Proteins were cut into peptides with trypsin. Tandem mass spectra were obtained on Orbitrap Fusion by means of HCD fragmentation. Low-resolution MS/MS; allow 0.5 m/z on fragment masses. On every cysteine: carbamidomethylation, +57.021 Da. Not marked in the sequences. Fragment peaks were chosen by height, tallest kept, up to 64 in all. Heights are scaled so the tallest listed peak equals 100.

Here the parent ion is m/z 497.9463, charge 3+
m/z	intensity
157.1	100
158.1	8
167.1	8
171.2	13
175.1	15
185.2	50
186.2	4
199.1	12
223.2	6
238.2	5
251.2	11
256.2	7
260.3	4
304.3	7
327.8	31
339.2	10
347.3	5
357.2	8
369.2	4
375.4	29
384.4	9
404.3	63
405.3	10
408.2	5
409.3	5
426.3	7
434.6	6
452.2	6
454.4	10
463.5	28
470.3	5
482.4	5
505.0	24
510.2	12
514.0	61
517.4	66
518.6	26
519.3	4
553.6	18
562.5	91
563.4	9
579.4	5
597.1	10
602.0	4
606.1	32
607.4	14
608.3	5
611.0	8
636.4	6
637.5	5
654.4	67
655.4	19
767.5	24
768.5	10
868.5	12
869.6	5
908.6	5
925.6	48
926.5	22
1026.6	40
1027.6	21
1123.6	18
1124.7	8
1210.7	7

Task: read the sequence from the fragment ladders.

The uncharged mass of the precursor at m/z 497.9463 (3+) is 1490.817 Da.

Starting from water plus a proton (19.018), the y series reads from the C-terminus:
y1 175.1: +156.1 = R
y3 347.3: +172.2 = a mass that would fit A + T, or D + G
y4 404.3: +57.0 = G
y5 517.4: +113.1 = L/I
y6 654.4: +137.0 = H
y7 767.5: +113.1 = L/I
y8 868.5: +101.0 = T
y9 925.6: +57.1 = G
y10 1026.6: +101.0 = T
y11 1123.6: +97.0 = P
y12 1210.7: +87.1 = S
Step from the last y ion to MH+: 281.1 = unidentified residues

From a start of one proton (1.007), the b ions read from the N-terminal end:
b2 185.2: +184.2 = a mass that would fit A + L/I, or P + S
b4 369.2: +184.0 = a mass that would fit A + L/I, or P + S

b 185.2 plus y 1210.7 differs from the neutral mass plus two protons by 96.9 = P

Together the steps give [184.2]PSPTGTLHLG[172.2]R, with each open stretch written as its mass. L = Leu or Ile.

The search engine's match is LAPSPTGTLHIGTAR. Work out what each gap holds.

184.2: LA, 184.121 by calculation
172.2: TA, 172.085 by calculation
Its calculated mass is 1490.821 Da, and the precursor gives 1490.817.

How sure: almost certain, 99%
Assignments:
y1-H2O or a2 157.1
b2-H2O 167.1
y1 175.1
b2 185.2
y6^2+ 327.8
y3 347.3
b4 369.2
y7-H2O^2+ or y11^3+ 375.4
y7^2+ 384.4
y4 404.3
y4 isotope 405.3
y9-H2O^2+ or y14-H2O^3+ 454.4
y9^2+ 463.5
y10-H2O^2+ 505.0
y10^2+ 514.0
y5 517.4
y11^2+ 562.5
y12-H2O^2+ 597.1
y12^2+ 606.1
y6-H2O 636.4
y6 654.4
y6 isotope 655.4
y7 767.5
y7 isotope 768.5
y8 868.5
y8 isotope 869.6
y9-NH3 908.6
y9 925.6
y9 isotope 926.5
y10 1026.6
y10 isotope 1027.6
y11 1123.6
y11 isotope 1124.7
y12 1210.7